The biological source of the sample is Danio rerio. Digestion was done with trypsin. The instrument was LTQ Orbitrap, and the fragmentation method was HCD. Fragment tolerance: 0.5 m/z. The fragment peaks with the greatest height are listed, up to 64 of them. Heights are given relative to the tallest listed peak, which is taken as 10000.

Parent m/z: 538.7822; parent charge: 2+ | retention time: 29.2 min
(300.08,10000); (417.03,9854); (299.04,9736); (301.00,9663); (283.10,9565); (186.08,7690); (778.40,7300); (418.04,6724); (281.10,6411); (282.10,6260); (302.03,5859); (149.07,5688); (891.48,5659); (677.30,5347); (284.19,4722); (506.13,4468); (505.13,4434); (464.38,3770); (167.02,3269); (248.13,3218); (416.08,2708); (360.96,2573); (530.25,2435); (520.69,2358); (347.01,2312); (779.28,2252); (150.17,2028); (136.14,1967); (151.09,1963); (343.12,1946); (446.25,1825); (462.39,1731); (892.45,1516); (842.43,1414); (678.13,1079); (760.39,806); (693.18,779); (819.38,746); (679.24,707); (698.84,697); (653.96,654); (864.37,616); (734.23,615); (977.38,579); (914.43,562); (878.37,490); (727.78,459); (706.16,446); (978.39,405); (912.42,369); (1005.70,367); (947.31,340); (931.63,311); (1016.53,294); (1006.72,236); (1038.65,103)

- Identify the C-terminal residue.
  K, lysine.

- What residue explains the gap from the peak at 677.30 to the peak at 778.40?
  The distance between the peaks is 101.10, which fits the residue mass of threonine (T), 101.05.

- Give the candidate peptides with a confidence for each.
  * ANLTNVTDTK: 0.99

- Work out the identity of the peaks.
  [(299.04, "b3"), (186.08, "b2"), (778.40, "y7"), (281.10, "b3-H2O"), (891.48, "y8"), (677.30, "y6"), (464.38, "y4"), (248.13, "y2"), (779.28, "y7 isotope"), (446.25, "y4-H2O or y8++"), (892.45, "y8 isotope"), (678.13, "y6 isotope"), (760.39, "y7-H2O"), (912.42, "b9-H2O")]

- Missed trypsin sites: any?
  No, none.

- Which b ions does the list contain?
  b2 and b3.